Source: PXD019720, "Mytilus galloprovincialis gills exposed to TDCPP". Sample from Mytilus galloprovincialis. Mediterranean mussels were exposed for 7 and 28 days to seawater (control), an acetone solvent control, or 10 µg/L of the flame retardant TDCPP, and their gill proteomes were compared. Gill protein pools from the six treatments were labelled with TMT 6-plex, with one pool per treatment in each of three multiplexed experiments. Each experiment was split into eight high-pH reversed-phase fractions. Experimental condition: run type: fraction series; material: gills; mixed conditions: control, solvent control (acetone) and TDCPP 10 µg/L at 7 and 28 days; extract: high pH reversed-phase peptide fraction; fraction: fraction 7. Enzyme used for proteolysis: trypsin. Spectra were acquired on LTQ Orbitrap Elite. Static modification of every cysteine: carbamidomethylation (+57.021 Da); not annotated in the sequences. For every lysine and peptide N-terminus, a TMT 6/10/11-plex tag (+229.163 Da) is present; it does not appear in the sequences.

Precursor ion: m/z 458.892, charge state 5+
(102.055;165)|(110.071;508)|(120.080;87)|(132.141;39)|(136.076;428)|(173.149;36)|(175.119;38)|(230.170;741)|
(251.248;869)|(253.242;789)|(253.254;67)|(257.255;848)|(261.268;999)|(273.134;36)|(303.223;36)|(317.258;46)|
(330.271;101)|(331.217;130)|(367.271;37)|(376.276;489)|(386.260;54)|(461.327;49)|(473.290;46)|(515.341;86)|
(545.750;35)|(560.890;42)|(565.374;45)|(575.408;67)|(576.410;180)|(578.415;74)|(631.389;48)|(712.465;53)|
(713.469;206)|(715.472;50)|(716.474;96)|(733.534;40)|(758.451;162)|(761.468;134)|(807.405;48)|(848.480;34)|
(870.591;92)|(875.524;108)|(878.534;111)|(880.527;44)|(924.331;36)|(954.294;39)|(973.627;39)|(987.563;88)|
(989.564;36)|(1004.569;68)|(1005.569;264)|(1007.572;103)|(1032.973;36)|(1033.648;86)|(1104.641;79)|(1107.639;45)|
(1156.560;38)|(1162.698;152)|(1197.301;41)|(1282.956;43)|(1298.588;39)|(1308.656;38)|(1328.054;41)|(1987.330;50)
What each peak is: intact tag at 230.170, imm(H) at 110.071, y1 at 376.276, imm(Y) at 136.076, imm(E) at 102.055, y5 at 1162.698, b1 at 331.217, y3 at 870.591, y4 at 1033.648, b5++ at 515.341, y6++ at 631.389, y2 at 733.534, y2++ at 367.271, a1 at 303.223
Potential peptides:
* TLKDLVEYHKK: 99%
Elemental formula: C95[13C]16H184N20[15N]4O26
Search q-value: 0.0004
Source protein: Uncharacterized protein (MGAL_10B086313, A0A8B6H7L9)
Location: 936-946
Protein's organism: Mytilus galloprovincialis
Residues the ladder does not order: L2-L5